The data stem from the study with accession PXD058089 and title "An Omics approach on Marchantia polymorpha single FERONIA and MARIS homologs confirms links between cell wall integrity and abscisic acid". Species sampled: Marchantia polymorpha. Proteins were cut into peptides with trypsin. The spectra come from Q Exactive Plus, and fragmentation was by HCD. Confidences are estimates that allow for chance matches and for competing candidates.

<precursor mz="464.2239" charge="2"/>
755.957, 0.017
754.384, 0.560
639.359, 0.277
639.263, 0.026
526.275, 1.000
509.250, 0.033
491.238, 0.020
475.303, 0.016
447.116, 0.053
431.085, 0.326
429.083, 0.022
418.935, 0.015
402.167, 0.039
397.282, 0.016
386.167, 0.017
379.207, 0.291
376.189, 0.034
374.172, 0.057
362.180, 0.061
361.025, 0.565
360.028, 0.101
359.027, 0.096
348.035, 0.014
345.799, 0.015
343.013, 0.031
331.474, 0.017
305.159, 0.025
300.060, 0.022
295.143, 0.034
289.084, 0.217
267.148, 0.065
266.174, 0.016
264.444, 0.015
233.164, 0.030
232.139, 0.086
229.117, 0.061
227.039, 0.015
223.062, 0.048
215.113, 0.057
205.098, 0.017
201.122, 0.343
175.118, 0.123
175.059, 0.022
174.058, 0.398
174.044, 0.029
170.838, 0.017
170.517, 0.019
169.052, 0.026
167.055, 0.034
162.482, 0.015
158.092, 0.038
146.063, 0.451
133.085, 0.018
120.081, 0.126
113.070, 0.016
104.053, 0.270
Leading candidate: (ac)-MDIFFGR (99%)
Calculated mass: 926.4320 Da | Share of listed intensity explained: 73% | Bond coverage: 6 of 6 | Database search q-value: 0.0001 | Neutral mass: 926.433 Da | Order not shown by the fragments: none
Interpreted peaks:
526.275  y(4)
754.384  y(6)
146.063  a(1)
174.058  b(1)
201.122  int DI-CO
379.207  y(3)
639.359  y(5)
104.053  M immonium
289.084  b(2)
120.081  F immonium
175.118  y(1)
232.139  y(2)
267.148  int FF-CO
229.117  int DI
362.180  y(3)-NH3
215.113  y(2)-NH3
374.172  a(3)
402.167  b(3)
158.092  y(1)-NH3
295.143  int FF
509.250  y(4)-NH3
175.059  b(1) isotope
205.098  int FG